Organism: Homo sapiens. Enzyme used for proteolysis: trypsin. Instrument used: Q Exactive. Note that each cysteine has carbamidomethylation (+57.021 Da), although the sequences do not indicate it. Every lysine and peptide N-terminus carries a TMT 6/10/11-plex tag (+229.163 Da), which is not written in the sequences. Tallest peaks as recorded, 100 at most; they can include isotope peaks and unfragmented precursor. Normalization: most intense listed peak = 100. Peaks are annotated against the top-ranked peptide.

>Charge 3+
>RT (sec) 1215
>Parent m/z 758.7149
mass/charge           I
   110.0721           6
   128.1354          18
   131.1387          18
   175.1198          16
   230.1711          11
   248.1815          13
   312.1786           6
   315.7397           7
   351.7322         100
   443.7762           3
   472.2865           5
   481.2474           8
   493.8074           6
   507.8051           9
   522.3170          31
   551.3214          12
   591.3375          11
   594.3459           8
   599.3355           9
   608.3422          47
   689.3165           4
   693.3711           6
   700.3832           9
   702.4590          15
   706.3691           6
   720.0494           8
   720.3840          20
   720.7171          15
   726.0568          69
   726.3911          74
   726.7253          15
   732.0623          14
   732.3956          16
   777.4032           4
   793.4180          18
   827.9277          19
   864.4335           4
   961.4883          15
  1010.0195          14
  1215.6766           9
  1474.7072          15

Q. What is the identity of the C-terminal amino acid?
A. Arginine, R.

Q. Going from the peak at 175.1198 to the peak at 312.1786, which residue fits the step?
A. The match is histidine (H): gap 137.0588, residue mass 137.0589.

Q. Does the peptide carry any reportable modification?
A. Yes - phosphorylation on S13.

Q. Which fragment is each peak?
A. 351.7322 -> b2^2+; 726.3911 -> precursor-98^3+ 13C; 726.0568 -> precursor-98^3+; 608.3422 -> b8^2+; 522.3170 -> y4; 827.9277 -> b13-98^2+; 793.4180 -> b12^2+; 128.1354 -> tag reporter; 131.1387 -> tag reporter; 175.1198 -> y1; 702.4590 -> b2; 961.4883 -> y9-98; 1474.7072 -> y15-98; 726.7253 -> precursor-98^3+ 13C2; 551.3214 -> b7^2+; 591.3375 -> y5-98; 230.1711 -> tag ion; 1215.6766 -> b8; 599.3355 -> b8-18^2+; 700.3832 -> b10^2+; 507.8051 -> b6^2+; 481.2474 -> y9-98^2+; 706.3691 -> y6-98; 110.0721 -> imm H; 312.1786 -> y2; 472.2865 -> b5^2+; 689.3165 -> y5; 864.4335 -> y8-98; 777.4032 -> y7-98; 443.7762 -> b4^2+

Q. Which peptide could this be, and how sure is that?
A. KDPSGASNPSADS[+79.9663]PLHR
ID confidence: 99%
Also possible: none found

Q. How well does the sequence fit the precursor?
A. The calculated m/z is 758.7142, so the error is +0.9 ppm.